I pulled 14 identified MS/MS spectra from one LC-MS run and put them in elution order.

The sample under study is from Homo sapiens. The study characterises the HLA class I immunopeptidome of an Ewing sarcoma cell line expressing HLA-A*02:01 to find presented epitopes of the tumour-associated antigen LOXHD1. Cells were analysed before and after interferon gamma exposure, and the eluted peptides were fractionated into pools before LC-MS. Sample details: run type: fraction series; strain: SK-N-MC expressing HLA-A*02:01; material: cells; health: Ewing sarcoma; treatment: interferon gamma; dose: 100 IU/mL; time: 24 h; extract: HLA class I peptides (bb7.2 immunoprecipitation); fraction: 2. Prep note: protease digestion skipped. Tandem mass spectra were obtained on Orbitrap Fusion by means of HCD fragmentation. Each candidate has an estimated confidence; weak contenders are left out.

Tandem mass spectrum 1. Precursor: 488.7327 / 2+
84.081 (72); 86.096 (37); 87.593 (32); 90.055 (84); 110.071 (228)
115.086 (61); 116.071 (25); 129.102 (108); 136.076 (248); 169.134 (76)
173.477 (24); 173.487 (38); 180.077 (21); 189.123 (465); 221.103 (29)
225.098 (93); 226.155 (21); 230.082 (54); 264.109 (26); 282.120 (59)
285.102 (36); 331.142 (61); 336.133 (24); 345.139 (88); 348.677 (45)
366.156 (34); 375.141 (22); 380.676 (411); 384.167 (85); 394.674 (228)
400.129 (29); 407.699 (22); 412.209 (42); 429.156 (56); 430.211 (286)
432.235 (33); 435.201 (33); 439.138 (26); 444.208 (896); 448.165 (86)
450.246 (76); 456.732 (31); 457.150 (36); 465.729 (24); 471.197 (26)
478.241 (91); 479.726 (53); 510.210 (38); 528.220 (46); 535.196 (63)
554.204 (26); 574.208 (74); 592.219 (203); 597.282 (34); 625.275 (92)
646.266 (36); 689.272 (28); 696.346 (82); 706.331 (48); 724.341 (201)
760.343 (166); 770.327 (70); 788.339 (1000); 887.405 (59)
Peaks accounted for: {"90.06": "y1 +A", "189.12": "y2 +V", "448.17": "b3 +YM[+15.9949]H", "535.20": "b4 +S", "592.22": "b5 +G", "689.27": "b6 +P", "345.14": "b6++", "788.34": "b7 +V", "394.67": "b7++", "887.41": "b8 +V", "444.21": "b8++", "384.17": "b3-CH4SO", "471.20": "b4-CH4SO", "528.22": "b5-CH4SO", "574.21": "b5-H2O", "625.28": "b6-CH4SO", "336.13": "b6-H2O++", "724.34": "b7-CH4SO", "770.33": "b7-H2O", "435.20": "b8-H2O++", "760.34": "a7", "456.73": "p-CH4SO++", "479.73": "p-H2O++", "225.10": "internal HS", "264.11": "internal HSG-H2O", "282.12": "internal HSG", "285.10": "internal M[+15.9949]H", "429.16": "internal M[+15.9949]HSG", "110.07": "H immonium", "136.08": "Y immonium"}
Peptide candidates:
- YM[+15.9949]HSGPVVA	confident, 99%
Calculated mass: 975.4484 Da; Explained intensity: 70%; Bonds covered: 6 of 8

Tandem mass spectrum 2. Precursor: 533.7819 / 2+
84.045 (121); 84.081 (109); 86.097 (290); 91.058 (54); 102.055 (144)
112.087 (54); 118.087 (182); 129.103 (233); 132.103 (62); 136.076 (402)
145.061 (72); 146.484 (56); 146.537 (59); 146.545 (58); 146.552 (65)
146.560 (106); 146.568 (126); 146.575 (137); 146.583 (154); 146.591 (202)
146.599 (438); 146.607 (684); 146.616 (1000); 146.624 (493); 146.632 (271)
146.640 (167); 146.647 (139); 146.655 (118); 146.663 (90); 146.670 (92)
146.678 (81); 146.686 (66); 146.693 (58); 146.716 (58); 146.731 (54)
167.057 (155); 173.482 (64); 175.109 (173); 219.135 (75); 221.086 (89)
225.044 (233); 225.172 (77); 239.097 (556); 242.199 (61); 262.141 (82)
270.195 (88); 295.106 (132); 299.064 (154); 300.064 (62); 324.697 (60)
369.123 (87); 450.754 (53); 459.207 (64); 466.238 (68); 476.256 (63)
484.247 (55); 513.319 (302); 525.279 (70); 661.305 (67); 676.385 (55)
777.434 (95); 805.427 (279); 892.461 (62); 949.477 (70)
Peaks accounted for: {"118.09": "y1 +V", "175.11": "y2 +G", "262.14": "y3 +S", "270.20": "b2 +RL", "513.32": "b4 +KD", "676.39": "b5 +Y", "805.43": "b6 +E", "892.46": "b7 +S", "949.48": "b8 +G", "466.24": "b8-H2O++", "242.20": "a2", "777.43": "a6", "84.05": "E-H2O immonium", "84.08": "K-NH3 immonium", "86.10": "L/I immonium", "102.06": "E immonium", "112.09": "R-NH3 immonium", "136.08": "Y immonium"}
Peptide candidates:
- RLKDYESGV	confident, 99%
Calculated mass: 1065.5455 Da; Explained intensity: 27%; Bonds covered: 6 of 8

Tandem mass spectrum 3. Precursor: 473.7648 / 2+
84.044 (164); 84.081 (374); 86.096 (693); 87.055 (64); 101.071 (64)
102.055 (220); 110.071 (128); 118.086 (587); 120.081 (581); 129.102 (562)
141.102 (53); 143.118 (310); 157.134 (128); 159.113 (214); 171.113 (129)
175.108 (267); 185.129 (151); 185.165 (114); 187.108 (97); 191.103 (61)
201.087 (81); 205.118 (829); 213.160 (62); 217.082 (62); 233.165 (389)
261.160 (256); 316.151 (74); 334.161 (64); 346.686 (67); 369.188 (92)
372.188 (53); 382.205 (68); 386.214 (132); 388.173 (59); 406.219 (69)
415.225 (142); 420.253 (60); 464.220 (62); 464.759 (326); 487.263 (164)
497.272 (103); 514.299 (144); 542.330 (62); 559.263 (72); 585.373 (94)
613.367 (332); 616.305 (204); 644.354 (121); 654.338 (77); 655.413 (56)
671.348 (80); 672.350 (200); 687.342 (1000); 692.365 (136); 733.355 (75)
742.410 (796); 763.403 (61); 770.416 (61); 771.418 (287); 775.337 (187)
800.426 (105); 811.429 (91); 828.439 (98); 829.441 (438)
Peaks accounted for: {"118.09": "y1 +V", "205.12": "y2 +S", "334.16": "y3 +E", "514.30": "b5", "613.37": "b6 +V", "742.41": "b7 +E", "829.44": "b8 +S", "415.23": "b8++", "187.11": "y2-H2O", "316.15": "y3-H2O", "497.27": "b5-NH3", "811.43": "b8-H2O", "406.22": "b8-H2O++", "585.37": "a6", "464.76": "p-H2O++", "143.12": "internal LG-CO", "171.11": "internal LG", "217.08": "internal ES", "372.19": "internal GTNV", "84.04": "E-H2O immonium", "84.08": "K-NH3 immonium", "86.10": "L/I immonium", "87.06": "N immonium", "102.06": "E immonium"}
Peptide candidates:
- KLGTNVESV	confident, 99%
Calculated mass: 945.5131 Da; Explained intensity: 48%; Bonds covered: 4 of 8

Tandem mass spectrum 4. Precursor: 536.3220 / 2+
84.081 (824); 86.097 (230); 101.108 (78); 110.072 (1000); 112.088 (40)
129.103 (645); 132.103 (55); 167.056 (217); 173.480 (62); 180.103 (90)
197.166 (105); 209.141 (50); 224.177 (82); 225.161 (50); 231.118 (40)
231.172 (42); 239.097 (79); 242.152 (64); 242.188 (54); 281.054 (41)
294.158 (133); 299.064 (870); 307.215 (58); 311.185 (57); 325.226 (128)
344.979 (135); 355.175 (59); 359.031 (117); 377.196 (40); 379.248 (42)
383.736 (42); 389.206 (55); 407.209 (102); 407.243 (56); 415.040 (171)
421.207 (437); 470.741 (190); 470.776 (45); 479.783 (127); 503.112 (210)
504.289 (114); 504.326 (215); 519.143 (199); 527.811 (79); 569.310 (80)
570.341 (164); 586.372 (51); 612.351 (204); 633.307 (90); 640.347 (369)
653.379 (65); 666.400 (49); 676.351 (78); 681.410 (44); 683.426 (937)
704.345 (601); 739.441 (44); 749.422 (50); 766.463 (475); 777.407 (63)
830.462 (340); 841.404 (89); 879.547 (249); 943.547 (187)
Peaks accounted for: {"132.10": "y1 +L", "586.37": "y5", "683.43": "y6 +P", "830.46": "y7 +M[+15.9949]", "943.55": "y8 +L", "242.19": "b2 +KL", "470.78": "b8++", "242.15": "y2-H2O", "666.40": "y6-NH3", "766.46": "y7-CH4SO", "879.55": "y8-CH4SO", "224.18": "b2-H2O", "225.16": "b2-NH3", "325.23": "b3-CH4SO", "101.11": "a1", "504.33": "p-CH4SO++", "527.81": "p-NH3++", "84.08": "K-NH3 immonium", "86.10": "L/I immonium", "112.09": "R-NH3 immonium"}
Peptide candidates:
- KLM[+15.9949]PGRIQL	confident, 99%
Calculated mass: 1070.6270 Da; Explained intensity: 36%; Bonds covered: 5 of 8

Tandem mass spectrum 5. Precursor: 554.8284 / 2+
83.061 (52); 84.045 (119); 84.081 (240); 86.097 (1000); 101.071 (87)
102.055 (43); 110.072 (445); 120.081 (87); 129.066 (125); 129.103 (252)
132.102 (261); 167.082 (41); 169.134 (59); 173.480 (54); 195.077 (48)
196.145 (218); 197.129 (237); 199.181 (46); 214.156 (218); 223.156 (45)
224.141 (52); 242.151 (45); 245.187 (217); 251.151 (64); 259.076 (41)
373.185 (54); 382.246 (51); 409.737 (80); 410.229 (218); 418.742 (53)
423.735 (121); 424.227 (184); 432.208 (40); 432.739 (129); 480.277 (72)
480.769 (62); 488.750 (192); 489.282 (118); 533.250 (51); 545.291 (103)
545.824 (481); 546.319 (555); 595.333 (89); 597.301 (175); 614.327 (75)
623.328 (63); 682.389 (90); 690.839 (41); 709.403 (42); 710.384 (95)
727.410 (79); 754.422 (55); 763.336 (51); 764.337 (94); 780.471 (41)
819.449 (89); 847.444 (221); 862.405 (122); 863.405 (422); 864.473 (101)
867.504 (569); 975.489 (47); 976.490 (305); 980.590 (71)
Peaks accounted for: {"132.10": "y1 +I", "245.19": "y2 +L", "382.25": "y3 +H", "780.47": "y6 +ERI", "867.50": "y7 +S", "980.59": "y8 +I", "242.15": "b2 +QI", "614.33": "b5 +SER", "727.41": "b6 +I", "864.47": "b7 +H", "432.74": "b7++", "489.28": "b8++ +L", "224.14": "b2-H2O", "597.30": "b5-NH3", "709.40": "b6-H2O", "710.38": "b6-NH3", "847.44": "b7-NH3", "423.74": "b7-H2O++", "424.23": "b7-NH3++", "480.28": "b8-H2O++", "480.77": "b8-NH3++", "101.07": "a1", "214.16": "a2", "545.82": "p-H2O++", "546.32": "p-NH3++", "223.16": "internal IH-CO", "251.15": "internal IH", "373.19": "internal SER", "84.05": "E-H2O immonium", "86.10": "L/I immonium", "102.06": "E immonium", "110.07": "H immonium"}
Peptide candidates:
- QISERIHLI	confident, 99%
Calculated mass: 1107.6400 Da; Explained intensity: 61%; Bonds covered: 7 of 8

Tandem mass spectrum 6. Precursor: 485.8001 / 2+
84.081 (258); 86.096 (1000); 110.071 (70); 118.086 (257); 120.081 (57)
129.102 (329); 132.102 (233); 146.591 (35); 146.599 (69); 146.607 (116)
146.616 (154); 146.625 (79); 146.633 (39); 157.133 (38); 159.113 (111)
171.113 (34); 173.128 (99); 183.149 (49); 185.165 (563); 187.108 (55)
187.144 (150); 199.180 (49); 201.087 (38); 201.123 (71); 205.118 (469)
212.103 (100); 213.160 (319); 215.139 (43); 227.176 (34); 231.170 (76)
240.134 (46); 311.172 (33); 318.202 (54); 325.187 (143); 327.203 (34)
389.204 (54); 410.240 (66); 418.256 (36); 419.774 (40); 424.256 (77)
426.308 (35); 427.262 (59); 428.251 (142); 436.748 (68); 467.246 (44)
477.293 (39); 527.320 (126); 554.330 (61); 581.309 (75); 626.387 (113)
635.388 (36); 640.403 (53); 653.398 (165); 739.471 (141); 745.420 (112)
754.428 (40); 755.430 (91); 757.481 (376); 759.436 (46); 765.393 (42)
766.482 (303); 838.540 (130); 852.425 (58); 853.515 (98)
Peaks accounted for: {"118.09": "y1 +V", "205.12": "y2 +S", "318.20": "y3 +I", "327.20": "b3 +KTP", "554.33": "b5 +NL", "653.40": "b6 +V", "766.48": "b7 +I", "853.52": "b8 +S", "427.26": "b8++", "187.11": "y2-H2O", "626.39": "y6-H2O", "635.39": "b6-H2O", "418.26": "b8-H2O++", "325.19": "internal PNL", "424.26": "internal PNLV", "84.08": "K-NH3 immonium", "86.10": "L/I immonium"}
Peptide candidates:
- KTPNLVISV	confident, 99%
Calculated mass: 969.5859 Da; Explained intensity: 40%; Bonds covered: 5 of 8
Looks chimeric with: KAFSFPSSV (2+, m/z 485.26): y4 389.20, b5 581.31, b7 765.39, b8 852.43

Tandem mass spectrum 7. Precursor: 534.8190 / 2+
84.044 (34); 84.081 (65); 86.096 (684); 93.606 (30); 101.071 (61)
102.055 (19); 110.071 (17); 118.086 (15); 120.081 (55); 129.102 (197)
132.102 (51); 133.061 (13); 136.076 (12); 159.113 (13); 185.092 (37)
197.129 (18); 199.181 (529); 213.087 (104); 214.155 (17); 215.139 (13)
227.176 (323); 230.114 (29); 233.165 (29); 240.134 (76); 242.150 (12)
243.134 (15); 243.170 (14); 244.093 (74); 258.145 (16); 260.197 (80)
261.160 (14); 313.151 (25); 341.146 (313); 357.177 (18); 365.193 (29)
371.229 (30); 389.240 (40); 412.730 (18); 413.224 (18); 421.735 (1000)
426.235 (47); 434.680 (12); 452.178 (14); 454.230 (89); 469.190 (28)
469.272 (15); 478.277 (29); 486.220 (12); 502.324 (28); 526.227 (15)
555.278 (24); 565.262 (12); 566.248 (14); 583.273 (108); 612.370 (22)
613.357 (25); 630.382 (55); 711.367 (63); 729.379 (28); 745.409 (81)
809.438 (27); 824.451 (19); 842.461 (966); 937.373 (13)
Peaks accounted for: {"132.10": "y1 +L", "260.20": "y2 +K", "389.24": "y3 +E", "502.32": "y4 +I", "630.38": "y5 +Q", "745.41": "y6 +D", "842.46": "y7 +P", "421.74": "y7++", "478.28": "y8++ +L", "227.18": "b2 +LL", "809.44": "b7", "469.27": "b8++ +K", "243.17": "y2-NH3", "371.23": "y3-H2O", "612.37": "y5-H2O", "613.36": "y5-NH3", "824.45": "y7-H2O", "412.73": "y7-H2O++", "413.22": "y7-NH3++", "199.18": "a2", "185.09": "internal PD-CO", "213.09": "internal PD", "214.16": "internal QI-CO", "215.14": "internal IE-CO", "240.13": "internal EK-H2O", "242.15": "internal QI", "243.13": "internal IE", "244.09": "internal DQ", "258.15": "internal EK", "341.15": "internal PDQ", "357.18": "internal DQI", "454.23": "internal LPDQ", "486.22": "internal DQIE", "583.27": "internal PDQIE", "711.37": "internal PDQIEK", "84.04": "E-H2O immonium", "84.08": "K-NH3 immonium", "86.10": "L/I immonium", "101.07": "Q immonium", "102.06": "E immonium"}
Peptide candidates:
- LLPDQIEKL	confident, 99%
Calculated mass: 1067.6227 Da; Explained intensity: 88%; Bonds covered: 8 of 8

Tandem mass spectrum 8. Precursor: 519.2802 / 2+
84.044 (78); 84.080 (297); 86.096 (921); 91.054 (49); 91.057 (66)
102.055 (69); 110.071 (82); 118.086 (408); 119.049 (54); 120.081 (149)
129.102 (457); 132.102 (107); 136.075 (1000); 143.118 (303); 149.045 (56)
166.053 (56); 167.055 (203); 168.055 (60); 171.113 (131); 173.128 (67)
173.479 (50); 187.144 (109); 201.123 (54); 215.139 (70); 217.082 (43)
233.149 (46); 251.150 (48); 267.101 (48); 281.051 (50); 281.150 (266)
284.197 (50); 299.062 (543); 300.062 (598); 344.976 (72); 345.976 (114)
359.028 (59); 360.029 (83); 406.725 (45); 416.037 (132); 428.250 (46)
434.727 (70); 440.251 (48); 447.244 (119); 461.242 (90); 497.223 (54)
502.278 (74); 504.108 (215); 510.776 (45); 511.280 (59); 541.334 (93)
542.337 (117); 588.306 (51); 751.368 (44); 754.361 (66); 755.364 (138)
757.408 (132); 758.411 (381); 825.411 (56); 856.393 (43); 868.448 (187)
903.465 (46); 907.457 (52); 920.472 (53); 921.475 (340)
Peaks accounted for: {"118.09": "y1 +V", "281.15": "y2 +Y", "497.22": "y4 +SE", "171.11": "b2 +GL", "428.25": "b4 +KE", "541.33": "b5 +L", "757.41": "b7 +SE", "920.47": "b8 +Y", "143.12": "a2", "84.04": "E-H2O immonium", "84.08": "K-NH3 immonium", "86.10": "L/I immonium", "102.06": "E immonium", "136.08": "Y immonium"}
Peptide candidates:
- GLKELSEYV	confident, 99%
Calculated mass: 1036.5441 Da; Explained intensity: 40%; Bonds covered: 5 of 8

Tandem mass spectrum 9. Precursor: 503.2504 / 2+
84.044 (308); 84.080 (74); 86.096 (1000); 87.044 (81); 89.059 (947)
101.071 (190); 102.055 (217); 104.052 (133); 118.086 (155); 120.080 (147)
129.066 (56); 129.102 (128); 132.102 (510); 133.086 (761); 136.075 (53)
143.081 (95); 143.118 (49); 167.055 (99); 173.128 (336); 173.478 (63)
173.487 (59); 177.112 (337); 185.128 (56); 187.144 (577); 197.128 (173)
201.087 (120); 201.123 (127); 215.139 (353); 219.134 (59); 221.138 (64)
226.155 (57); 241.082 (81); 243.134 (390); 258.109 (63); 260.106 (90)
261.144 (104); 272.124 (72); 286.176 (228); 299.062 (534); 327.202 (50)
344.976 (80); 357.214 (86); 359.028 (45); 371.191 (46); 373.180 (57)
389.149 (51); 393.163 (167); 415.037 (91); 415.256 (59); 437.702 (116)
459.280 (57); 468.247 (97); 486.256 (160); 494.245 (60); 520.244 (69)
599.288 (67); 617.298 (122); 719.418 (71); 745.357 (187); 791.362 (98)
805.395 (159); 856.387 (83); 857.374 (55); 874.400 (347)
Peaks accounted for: {"132.10": "y1 +L", "261.14": "y2 +E", "520.24": "y4 +MQ", "791.36": "y7 +AAE", "215.14": "b2 +TL", "286.18": "b3 +A", "357.21": "b4 +A", "486.26": "b5 +E", "617.30": "b6 +M", "745.36": "b7 +Q", "874.40": "b8 +E", "243.13": "y2-H2O", "371.19": "y3-H2O", "197.13": "b2-H2O", "468.25": "b5-H2O", "599.29": "b6-H2O", "856.39": "b8-H2O", "857.37": "b8-NH3", "187.14": "a2", "494.25": "p-H2O++", "143.08": "internal AA", "185.13": "internal LA", "201.09": "internal AE", "258.11": "internal QE", "260.11": "internal MQ", "272.12": "internal AAE", "389.15": "internal EMQ", "84.04": "E-H2O immonium", "86.10": "L/I immonium", "101.07": "Q immonium", "102.06": "E immonium", "104.05": "M immonium"}
Peptide candidates:
- TLAAEMQEL	confident, 99%
Calculated mass: 1004.4848 Da; Explained intensity: 54%; Bonds covered: 7 of 8

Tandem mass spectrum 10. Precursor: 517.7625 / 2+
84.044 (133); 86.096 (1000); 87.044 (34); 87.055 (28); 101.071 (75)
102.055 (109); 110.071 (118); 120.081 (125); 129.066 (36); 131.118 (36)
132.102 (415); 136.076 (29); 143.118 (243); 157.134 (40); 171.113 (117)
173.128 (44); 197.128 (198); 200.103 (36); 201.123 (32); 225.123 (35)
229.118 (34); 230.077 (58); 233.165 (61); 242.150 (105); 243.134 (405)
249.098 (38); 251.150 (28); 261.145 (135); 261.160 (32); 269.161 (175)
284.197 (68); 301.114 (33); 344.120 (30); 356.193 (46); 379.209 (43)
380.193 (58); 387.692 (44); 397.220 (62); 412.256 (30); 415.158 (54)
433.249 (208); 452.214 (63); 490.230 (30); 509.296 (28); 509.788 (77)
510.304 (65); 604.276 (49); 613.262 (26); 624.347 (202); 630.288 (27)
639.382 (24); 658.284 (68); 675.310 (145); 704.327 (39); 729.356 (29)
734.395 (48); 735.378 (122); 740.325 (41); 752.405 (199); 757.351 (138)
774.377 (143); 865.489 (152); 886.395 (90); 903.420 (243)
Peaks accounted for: {"132.10": "y1 +I", "261.15": "y2 +E", "261.16": "b2 +FL", "490.23": "b4 +ND", "604.28": "b5 +N", "675.31": "b6 +A", "774.38": "b7 +V", "903.42": "b8 +E", "243.13": "y2-H2O", "658.28": "b6-NH3", "757.35": "b7-NH3", "886.40": "b8-NH3", "233.17": "a2", "201.12": "internal VE-CO", "229.12": "internal VE", "230.08": "internal ND", "301.11": "internal DNA", "344.12": "internal NDN", "415.16": "internal NDNA", "84.04": "E-H2O immonium", "86.10": "L/I immonium", "87.06": "N immonium", "102.06": "E immonium", "120.08": "F immonium"}
Peptide candidates:
- FLNDNAVEI	confident, 99%
Calculated mass: 1033.5080 Da; Explained intensity: 54%; Bonds covered: 6 of 8
Looks chimeric with: GLLQNLQHL (2+, m/z 518.30): b2 171.11, y2 269.16, b3 284.20, y3 397.22, b4 412.26, y4 510.30, y5 624.35, b6 639.38, y6 752.41, y7 865.49

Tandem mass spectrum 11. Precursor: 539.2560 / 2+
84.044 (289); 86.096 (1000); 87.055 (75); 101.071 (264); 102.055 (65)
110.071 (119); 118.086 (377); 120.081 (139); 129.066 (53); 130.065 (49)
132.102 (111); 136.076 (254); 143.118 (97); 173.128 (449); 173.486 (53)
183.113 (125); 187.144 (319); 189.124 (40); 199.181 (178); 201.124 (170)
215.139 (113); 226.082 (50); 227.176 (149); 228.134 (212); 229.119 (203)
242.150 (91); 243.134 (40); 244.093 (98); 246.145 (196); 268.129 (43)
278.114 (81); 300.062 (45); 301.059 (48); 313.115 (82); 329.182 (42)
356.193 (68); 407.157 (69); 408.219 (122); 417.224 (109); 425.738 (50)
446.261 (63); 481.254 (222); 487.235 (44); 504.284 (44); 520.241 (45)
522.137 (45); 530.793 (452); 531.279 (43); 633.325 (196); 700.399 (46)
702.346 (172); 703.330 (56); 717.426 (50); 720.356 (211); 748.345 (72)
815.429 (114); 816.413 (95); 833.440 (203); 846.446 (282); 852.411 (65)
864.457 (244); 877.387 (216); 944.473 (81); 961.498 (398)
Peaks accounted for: {"132.10": "y1 +L", "356.19": "y3 +HS", "487.24": "y4 +M", "748.35": "y6 +NF", "877.39": "y7 +E", "201.12": "b2 +SL", "183.11": "b2-H2O", "173.13": "a2", "84.04": "E-H2O immonium", "86.10": "L/I immonium", "87.06": "N immonium", "102.06": "E immonium", "110.07": "H immonium", "120.08": "F immonium"}
Peptide candidates:
- SLENFMHSL	confident, 99%
Calculated mass: 1076.4961 Da; Explained intensity: 31%; Bonds covered: 5 of 8
Looks chimeric with: LLYNESLQV (2+, m/z 539.79): y1 118.09, b2 227.18, y2 246.15, y4 446.26, b4 504.28, b5 633.33, b6 720.36, b7 833.44, y7 852.41, b8 961.50

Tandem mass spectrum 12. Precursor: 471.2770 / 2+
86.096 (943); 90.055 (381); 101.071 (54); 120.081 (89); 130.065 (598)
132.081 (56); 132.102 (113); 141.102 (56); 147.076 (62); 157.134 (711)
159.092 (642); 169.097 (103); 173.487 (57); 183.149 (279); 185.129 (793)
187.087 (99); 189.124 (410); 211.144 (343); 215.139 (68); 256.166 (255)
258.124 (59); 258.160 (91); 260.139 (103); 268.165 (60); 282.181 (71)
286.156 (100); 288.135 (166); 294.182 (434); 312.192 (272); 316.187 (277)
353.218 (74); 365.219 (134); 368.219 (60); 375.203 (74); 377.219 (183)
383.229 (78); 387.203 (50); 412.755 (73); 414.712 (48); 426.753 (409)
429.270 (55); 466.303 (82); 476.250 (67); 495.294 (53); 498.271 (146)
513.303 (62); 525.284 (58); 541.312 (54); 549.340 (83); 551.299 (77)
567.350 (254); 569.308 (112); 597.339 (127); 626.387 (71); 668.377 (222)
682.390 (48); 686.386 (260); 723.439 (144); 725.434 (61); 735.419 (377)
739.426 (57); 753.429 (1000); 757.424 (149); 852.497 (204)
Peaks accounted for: {"90.06": "y1 +A", "189.12": "y2 +V", "375.20": "y3 +W", "476.25": "y4 +T", "686.39": "y6 +PL", "757.42": "y7 +A", "185.13": "b2 +AL", "256.17": "b3 +A", "353.22": "b4 +P", "466.30": "b5 +L", "567.35": "b6 +T", "753.43": "b7 +W", "852.50": "b8 +V", "668.38": "y6-H2O", "549.34": "b6-H2O", "735.42": "b7-H2O", "157.13": "a2", "725.43": "a7", "141.10": "internal AP-CO", "169.10": "internal AP", "183.15": "internal PL-CO", "211.14": "internal PL", "215.14": "internal LT", "258.16": "internal WV-CO", "260.14": "internal TW-CO", "282.18": "internal LAP", "286.16": "internal WV", "288.14": "internal TW", "294.18": "internal PLT-H2O", "312.19": "internal PLT", "383.23": "internal APLT", "387.20": "internal TWV", "498.27": "internal PLTW", "597.34": "internal PLTWV", "86.10": "L/I immonium", "159.09": "W immonium"}
Peptide candidates:
- ALAPLTWVA	confident, 99%
Calculated mass: 940.5382 Da; Explained intensity: 75%; Bonds covered: 7 of 8

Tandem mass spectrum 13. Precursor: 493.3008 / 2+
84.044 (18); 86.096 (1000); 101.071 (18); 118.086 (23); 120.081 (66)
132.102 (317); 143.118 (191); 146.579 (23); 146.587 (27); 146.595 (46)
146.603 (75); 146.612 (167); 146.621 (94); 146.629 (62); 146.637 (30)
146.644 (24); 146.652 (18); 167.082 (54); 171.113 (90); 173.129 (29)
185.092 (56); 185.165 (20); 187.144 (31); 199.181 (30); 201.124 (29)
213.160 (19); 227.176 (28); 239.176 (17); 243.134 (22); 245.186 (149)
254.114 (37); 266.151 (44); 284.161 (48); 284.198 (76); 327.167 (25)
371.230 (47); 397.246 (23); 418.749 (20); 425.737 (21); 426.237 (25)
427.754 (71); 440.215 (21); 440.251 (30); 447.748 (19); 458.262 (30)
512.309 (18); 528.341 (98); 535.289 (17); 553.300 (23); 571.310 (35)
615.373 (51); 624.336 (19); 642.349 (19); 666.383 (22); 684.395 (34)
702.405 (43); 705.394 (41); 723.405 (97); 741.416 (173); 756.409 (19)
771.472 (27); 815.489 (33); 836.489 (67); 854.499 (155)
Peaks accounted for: {"132.10": "y1 +L", "245.19": "y2 +L", "528.34": "y5 +PSV", "615.37": "y6 +S", "702.41": "y7 +S", "815.49": "y8 +L", "171.11": "b2 +GL", "284.20": "b3 +L", "371.23": "b4 +S", "458.26": "b5 +S", "642.35": "b7 +PS", "741.42": "b8 +V", "854.50": "b9 +L", "227.18": "y2-H2O", "684.40": "y7-H2O", "440.25": "b5-H2O", "624.34": "b7-H2O", "723.41": "b8-H2O", "836.49": "b9-H2O", "143.12": "a2", "167.08": "internal SP-H2O", "173.13": "internal LS-CO", "185.09": "internal SP", "185.17": "internal VL-CO", "201.12": "internal LS", "213.16": "internal VL", "266.15": "internal PSV-H2O", "284.16": "internal PSV", "397.25": "internal PSVL", "86.10": "L/I immonium"}
Peptide candidates:
- GLLSSPSVLL	confident, 99%
Calculated mass: 984.5855 Da; Explained intensity: 71%; Bonds covered: 7 of 9

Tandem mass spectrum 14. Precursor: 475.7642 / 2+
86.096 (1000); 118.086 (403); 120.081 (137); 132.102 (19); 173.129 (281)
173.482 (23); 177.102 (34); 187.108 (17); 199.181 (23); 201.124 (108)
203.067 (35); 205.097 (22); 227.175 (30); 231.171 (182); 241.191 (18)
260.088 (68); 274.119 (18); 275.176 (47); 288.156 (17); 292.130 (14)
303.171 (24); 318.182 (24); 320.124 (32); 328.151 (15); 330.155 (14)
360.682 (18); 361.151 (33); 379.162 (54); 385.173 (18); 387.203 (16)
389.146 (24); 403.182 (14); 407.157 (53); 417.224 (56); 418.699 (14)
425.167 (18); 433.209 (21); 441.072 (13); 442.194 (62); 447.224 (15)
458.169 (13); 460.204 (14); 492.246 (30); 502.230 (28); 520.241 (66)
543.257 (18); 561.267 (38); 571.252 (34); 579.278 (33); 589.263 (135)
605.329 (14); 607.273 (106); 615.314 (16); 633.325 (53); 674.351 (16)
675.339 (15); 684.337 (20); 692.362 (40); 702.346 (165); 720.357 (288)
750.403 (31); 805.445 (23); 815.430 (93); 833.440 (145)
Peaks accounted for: {"118.09": "y1 +V", "231.17": "y2 +I", "750.40": "y7", "201.12": "b2 +SL", "288.16": "b3 +S", "403.18": "b4 +D", "460.20": "b5 +G", "607.27": "b6 +F", "720.36": "b7 +I", "833.44": "b8 +I", "385.17": "b4-H2O", "442.19": "b5-H2O", "589.26": "b6-H2O", "702.35": "b7-H2O", "815.43": "b8-H2O", "173.13": "a2", "579.28": "a6", "692.36": "a7", "805.45": "a8", "177.10": "internal GF-CO", "199.18": "internal II-CO", "203.07": "internal SD", "205.10": "internal GF", "227.18": "internal II", "260.09": "internal SDG", "318.18": "internal GFI", "320.12": "internal DGF", "407.16": "internal SDGF", "433.21": "internal DGFI", "86.10": "L/I immonium", "120.08": "F immonium"}
Peptide candidates:
- SLSDGFIIV	confident, 99%
Calculated mass: 949.5120 Da; Explained intensity: 81%; Bonds covered: 7 of 8